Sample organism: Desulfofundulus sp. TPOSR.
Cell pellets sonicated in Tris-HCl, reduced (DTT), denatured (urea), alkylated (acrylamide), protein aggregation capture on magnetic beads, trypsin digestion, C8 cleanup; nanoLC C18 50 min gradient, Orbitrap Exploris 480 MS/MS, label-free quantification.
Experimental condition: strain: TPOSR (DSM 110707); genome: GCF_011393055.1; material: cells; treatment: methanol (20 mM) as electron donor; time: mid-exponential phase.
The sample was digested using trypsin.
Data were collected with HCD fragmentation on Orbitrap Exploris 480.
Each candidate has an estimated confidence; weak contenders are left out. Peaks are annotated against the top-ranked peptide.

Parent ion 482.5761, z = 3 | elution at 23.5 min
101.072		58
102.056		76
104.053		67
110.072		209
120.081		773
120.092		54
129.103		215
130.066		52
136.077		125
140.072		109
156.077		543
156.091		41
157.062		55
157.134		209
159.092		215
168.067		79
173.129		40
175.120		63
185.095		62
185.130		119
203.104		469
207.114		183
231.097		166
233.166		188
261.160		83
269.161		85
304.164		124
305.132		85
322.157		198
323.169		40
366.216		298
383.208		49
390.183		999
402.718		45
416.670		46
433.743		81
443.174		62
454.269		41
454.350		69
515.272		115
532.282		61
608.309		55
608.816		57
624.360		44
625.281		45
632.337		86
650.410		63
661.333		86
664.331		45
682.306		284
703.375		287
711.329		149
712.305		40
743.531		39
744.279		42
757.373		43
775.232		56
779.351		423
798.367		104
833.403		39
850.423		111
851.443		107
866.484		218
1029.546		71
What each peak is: y1 +H at 156.077, y2 +L at 269.161, y3 +P at 366.216, y6 +GKV at 650.410, y8 +SE at 866.484, y8^2+ at 433.743, y9 +Y at 1029.546, y9^2+ at 515.272, y10^2+ +W at 608.309, b2 +TE at 231.097, y11-NH3^2+ at 664.331, a2 at 203.104, imm(E) at 102.056, imm(H) at 110.072, imm(Y) at 136.077, imm(W) at 159.092, y10^2+ isotope at 608.816
Candidate: TEWYSEGKVPLH - confident
Modifications: none | Chemical formula: C67H96N16O20 | Calculated monoisotopic mass: 1444.6987 Da | Share of listed intensity explained: 32% | Observed mass: 1444.706 Da | Order taken from the database: T1-E2, S5-E6, G7-V9